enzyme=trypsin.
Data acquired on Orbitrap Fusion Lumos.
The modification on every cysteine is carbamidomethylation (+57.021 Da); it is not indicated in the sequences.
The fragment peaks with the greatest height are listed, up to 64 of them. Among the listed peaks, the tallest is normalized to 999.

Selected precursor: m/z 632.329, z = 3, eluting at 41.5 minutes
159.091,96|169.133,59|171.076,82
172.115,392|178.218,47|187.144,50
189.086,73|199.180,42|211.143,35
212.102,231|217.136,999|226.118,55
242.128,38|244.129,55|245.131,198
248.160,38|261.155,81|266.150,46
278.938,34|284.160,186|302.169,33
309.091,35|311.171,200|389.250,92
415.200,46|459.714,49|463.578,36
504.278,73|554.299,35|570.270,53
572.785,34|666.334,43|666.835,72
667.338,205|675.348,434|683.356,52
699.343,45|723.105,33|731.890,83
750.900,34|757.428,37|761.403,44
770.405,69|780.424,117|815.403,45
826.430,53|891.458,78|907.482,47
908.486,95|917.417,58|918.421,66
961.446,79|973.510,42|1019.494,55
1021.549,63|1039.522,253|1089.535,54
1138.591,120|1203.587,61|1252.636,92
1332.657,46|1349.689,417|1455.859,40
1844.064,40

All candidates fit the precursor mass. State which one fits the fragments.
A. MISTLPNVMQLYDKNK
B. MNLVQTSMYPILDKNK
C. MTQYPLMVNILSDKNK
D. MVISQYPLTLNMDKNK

The answer is A, MISTLPNVMQLYDKNK. Matched ions (b and y): 13 for A, 3 for B, 3 for C and 3 for D.

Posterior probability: 99%
Ions assigned: 171.076 is ST-18 internal, 189.086 is ST internal, 211.143 is LP internal, 212.102 is PN internal, 217.136 is a2, 244.129 is y2-17, 245.131 is b2, 261.155 is y2, 284.160 is IST-18 internal, 302.169 is IST internal, 311.171 is PNV internal, 389.250 is y3, 415.200 is b4-18, 504.278 is y4, 570.270 is PNVMQ internal, 666.835 is y11-17^2+, 667.338 is y5, 675.348 is y11^2+, 683.356 is PNVMQL internal, 731.890 is y12^2+, 780.424 is y6, 891.458 is y7-17, 908.486 is y7, 1039.522 is y8, 1138.591 is y9, 1252.636 is y10, 1332.657 is y11-17, 1349.689 is y11